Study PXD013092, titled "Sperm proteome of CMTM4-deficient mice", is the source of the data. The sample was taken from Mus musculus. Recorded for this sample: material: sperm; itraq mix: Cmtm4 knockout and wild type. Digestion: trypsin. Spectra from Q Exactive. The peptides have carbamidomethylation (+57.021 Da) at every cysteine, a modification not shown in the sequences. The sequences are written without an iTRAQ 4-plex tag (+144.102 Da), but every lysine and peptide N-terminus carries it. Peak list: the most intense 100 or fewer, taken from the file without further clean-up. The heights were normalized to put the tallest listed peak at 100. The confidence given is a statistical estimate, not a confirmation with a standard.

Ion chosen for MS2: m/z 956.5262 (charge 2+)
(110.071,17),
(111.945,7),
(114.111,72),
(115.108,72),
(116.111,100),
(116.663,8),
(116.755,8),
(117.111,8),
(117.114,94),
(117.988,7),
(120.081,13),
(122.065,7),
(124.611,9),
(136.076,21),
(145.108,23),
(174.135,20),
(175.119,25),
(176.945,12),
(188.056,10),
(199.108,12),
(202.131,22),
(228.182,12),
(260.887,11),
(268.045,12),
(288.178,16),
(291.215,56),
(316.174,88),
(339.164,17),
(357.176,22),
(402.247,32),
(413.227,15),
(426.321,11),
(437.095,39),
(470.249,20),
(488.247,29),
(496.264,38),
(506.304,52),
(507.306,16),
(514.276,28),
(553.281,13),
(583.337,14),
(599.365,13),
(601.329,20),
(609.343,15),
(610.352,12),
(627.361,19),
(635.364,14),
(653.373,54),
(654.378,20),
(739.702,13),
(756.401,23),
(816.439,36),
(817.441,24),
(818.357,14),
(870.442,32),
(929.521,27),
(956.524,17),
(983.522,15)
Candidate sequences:
- GNPTLENLLYFSQK | 0.99
Calculated monoisotopic mass: 1911.0345 Da; Matched intensity: 79%; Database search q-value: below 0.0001; Source protein: Hyaluronidase-5 (Hyal5, Q812F3); Residues: 419-432; Neutral mass: 1911.038 Da; Residues whose order the peaks leave open: S12-Q13
Annotated peaks:
  116.111 reporter ion
  117.114 reporter ion
  316.174 b2
  115.108 reporter ion
  114.111 reporter ion
  291.215 y1
  653.373 y4
  506.304 y3
  496.264 b4-H2O
  816.439 y5
  870.442 b7
  402.247 y2-NH3
  514.276 b4
  929.521 y6
  817.441 y5 13C
  756.401 b6
  145.108 tag ion
  357.176 LEN internal
  202.131 b1
  136.076 imm. Y
  654.378 y4 13C
  174.135 a1
  627.361 b5
  956.524 p++
  339.164 LEN-H2O internal
  288.178 a2
  507.306 y3 13C
  413.227 b3
  983.522 b8
  609.343 b5-H2O
  635.364 y4-H2O
  599.365 a5
  120.081 imm. F
  199.108 PT internal
  610.352 b5-H2O 13C
  117.111 reporter ion